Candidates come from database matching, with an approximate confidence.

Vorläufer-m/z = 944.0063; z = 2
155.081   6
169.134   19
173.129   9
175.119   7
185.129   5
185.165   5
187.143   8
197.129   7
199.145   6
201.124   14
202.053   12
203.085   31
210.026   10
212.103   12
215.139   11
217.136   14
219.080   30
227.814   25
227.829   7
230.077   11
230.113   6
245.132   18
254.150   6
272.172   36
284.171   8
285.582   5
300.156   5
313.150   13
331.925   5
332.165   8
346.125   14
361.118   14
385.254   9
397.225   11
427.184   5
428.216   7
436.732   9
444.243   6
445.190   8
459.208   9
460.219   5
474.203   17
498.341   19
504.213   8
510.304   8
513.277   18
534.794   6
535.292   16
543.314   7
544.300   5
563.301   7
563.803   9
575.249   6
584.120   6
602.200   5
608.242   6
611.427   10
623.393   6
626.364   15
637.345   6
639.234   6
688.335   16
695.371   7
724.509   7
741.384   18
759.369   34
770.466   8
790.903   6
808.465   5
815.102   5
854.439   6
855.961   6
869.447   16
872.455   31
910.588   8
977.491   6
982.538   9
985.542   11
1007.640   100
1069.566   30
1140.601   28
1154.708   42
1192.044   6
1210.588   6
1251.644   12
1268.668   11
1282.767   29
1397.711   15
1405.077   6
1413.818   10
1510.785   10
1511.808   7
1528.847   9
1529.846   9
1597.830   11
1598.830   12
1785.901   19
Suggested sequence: LMNDMQFPWLILIPR - confident, 99%
Modified residues: none
Formula: C89H139N21O20S2
Theoretical neutral mass: 1885.9947 Da
Precursor error: +1.8 ppm
Share of listed intensity explained: 34%
Bonds covered: 13 of 14
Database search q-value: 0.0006
Order taken from the database: L1-M2
Explained peaks: 175.12 (y1+); 217.14 (a2+); 245.13 (b2+); 272.17 (y2+); 361.12 (MND internal); 385.25 (y3+); 397.23 (PWL internal); 474.20 (b4+); 498.34 (y4+); 510.30 (PWLI internal); 611.43 (y5+); 623.39 (PWLIL internal); 724.51 (y6+); 910.59 (y7+); 1007.64 (y8+); 1154.71 (y9+); 1282.77 (y10+); 1413.82 (y11+); 1511.81 (y12-NH3+); 1528.85 (y12+); 1529.85 (y12+ isotope); 1597.83 (b13-H2O+); 1598.83 (b13-H2O+ isotope)

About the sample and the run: Proteins were cut into peptides with trypsin. Source instrument: Orbitrap Exploris 240.